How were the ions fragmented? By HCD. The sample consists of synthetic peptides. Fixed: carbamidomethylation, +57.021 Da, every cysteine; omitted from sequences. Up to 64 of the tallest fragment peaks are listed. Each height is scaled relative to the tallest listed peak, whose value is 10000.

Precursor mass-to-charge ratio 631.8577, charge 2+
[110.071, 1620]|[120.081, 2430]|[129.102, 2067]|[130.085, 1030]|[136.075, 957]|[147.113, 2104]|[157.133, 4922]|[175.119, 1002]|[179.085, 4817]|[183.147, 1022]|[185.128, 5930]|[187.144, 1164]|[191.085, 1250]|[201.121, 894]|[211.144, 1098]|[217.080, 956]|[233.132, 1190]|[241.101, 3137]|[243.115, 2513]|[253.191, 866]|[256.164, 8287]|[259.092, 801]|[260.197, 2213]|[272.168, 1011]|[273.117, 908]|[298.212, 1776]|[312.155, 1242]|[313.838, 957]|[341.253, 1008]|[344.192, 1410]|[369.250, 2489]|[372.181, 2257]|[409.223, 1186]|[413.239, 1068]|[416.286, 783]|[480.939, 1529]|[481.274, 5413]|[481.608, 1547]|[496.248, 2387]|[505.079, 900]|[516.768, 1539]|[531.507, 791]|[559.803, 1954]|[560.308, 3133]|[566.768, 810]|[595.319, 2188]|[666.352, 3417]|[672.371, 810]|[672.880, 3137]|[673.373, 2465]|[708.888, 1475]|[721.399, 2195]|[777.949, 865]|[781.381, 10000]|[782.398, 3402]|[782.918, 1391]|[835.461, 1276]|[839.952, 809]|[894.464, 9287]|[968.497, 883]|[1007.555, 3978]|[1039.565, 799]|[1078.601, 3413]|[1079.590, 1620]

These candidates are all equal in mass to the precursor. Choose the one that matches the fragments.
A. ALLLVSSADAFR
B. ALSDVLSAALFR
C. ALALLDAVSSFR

The answer is C.

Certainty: secure
Peak labels:
immonium F 120.081
a2 157.133
y1 175.119
b2 185.128
b3 256.164
int LAL 298.212
a4 341.253
b4 369.250
y3 409.223
int ALLD 413.239
y4 496.248
y5 595.319
y6 666.352
y7 781.381
y8 894.464
y9 1007.555
y10 1078.601